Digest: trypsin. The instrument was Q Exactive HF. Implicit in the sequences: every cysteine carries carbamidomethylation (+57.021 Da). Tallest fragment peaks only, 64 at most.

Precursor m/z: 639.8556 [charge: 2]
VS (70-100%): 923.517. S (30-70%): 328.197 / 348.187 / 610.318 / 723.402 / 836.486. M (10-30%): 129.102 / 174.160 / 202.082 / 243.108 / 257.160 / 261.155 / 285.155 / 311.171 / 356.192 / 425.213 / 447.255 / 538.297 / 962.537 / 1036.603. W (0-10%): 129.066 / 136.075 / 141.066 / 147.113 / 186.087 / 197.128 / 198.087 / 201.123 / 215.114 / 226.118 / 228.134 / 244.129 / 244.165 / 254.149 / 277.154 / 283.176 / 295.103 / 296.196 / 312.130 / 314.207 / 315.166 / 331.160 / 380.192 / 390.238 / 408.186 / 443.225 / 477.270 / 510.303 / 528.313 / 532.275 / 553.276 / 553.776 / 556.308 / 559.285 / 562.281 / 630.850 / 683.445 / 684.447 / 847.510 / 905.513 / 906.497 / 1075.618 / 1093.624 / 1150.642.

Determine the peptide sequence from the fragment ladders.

The precursor ion at m/z 639.8556 carries charge 2+, so its neutral mass is 1277.697 Da.

y-ion ladder, read starting at the C-terminus, from H2O plus a proton (19.018):
y1 147.113: +128.095 = K
y2 261.155: +114.042 = N
y3 348.187: +87.032 = S
y4 447.255: +99.068 = V
y5 610.318: +163.063 = Y
y6 723.402: +113.084 = L/I
y7 836.486: +113.084 = L/I
y8 923.517: +87.031 = S
y9 1036.603: +113.086 = L/I
y10 1093.624: +57.021 = G
y11 1150.642: +57.018 = G
How far from the last y ion to MH+? 128.06 = perhaps Q, or A + G (order unknown)

The b ladder begins at 1.007 (a proton) and is read from the N-terminus:
b 129.066: +128.059 = perhaps Q, or A + G (order unknown)
b 186.087: +57.021 = G
b 243.108: +57.021 = G
b 356.192: +113.084 = L/I
b 443.225: +87.033 = S
b 556.308: +113.083 = L/I

Combined: [gap 128.059]GGLSLLYVSNK. These steps give only the mass of each gap. I and L are not distinguished.

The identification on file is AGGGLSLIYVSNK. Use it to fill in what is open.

The gap of 128.059 is AG, calculated 128.059.
The peptide's calculated mass is 1277.698 Da.

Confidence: secure, 99%
Interpreted peaks:
mz,ion
923.52,y8
610.32,y5
723.40,y6
328.20,a5
348.19,y3
836.49,y7
447.26,y4
243.11,b4
425.21,b6-H2O
129.10,y1-H2O
202.08,SN internal
356.19,b5
261.16,y2
538.30,b7-H2O
1036.60,y9
285.16,GGGL internal
129.07,b2
147.11,y1
1150.64,y11
314.21,LSL internal
215.11,a4
556.31,b7
1093.62,y10
477.27,SLIY internal
186.09,b3
331.16,y3-NH3
201.12,LS internal
443.23,b6
136.08,imm. Y
528.31,a7
228.13,GGL internal
630.85,precursor-H2O++
905.51,y8-H2O
315.17,GGLS internal
296.20,LSL-H2O internal
244.13,y2-NH3
1075.62,y10-H2O
906.50,y8-NH3
390.24,LIY internal
277.15,IY internal